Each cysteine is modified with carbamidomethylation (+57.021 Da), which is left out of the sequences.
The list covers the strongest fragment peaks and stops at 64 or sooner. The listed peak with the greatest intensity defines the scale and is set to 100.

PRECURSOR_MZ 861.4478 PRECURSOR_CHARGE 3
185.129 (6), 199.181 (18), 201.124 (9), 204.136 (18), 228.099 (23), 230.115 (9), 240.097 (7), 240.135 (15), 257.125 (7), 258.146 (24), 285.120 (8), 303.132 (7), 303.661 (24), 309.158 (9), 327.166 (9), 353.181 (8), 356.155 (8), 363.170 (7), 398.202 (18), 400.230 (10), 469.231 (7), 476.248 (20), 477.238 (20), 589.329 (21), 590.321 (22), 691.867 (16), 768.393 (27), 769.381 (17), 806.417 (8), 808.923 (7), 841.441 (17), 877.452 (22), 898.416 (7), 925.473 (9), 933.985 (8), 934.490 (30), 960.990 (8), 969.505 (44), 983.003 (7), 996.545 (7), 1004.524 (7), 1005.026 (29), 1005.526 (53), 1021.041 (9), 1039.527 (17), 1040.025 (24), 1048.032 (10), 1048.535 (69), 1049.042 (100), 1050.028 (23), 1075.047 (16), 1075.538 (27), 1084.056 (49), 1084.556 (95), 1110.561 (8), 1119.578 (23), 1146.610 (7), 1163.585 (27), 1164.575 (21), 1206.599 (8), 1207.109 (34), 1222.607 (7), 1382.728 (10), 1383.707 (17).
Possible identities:
* GLSSAASAANAAIDHVRDWVLGTN[Deamidated]GK (80%)
* something else (20%)
Fragment ions: 185.129 = int AI; 201.124 = int LS; 204.136 = y2; 230.115 = y5-H2O 2+; 240.135 = b3-H2O; 257.125 = int AAN; 258.146 = b3; 327.166 = b4-H2O; 398.202 = b5-H2O; 477.238 = y5; 590.321 = y6; 691.867 = y12 2+; 841.441 = y15 2+; 925.473 = y17-NH3 2+; 933.985 = y17 2+; 960.990 = y18-NH3 2+; 969.505 = y18 2+; 1005.026 = y19 2+; 1005.526 = y19 2+ M+1; 1039.527 = y20-H2O 2+; 1040.025 = y20-NH3 2+; 1048.535 = y20 2+; 1049.042 = y20 2+ M+1; 1075.047 = y21-H2O 2+; 1075.538 = y21-NH3 2+; 1084.056 = y21 2+; 1084.556 = y21 2+ M+1; 1110.561 = y22-H2O 2+; 1119.578 = y22 2+; 1146.610 = y10; 1206.599 = y24 2+; 1382.728 = y12

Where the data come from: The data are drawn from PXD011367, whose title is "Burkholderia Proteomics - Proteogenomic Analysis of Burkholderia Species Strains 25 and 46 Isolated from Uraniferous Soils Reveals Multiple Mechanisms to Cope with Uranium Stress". Sample source (organism): Burkholderia sp. H5.7(2011). Experimental condition: strain: SRS-46; genome: SAMN08567954; material: cells; treatment: untreated (no uranium); dose: 0 µM uranium; time: 1 day; medium: 4 M medium with 0.04% yeast extract. Digestion protease: trypsin. For these measurements the instrument was Q Exactive.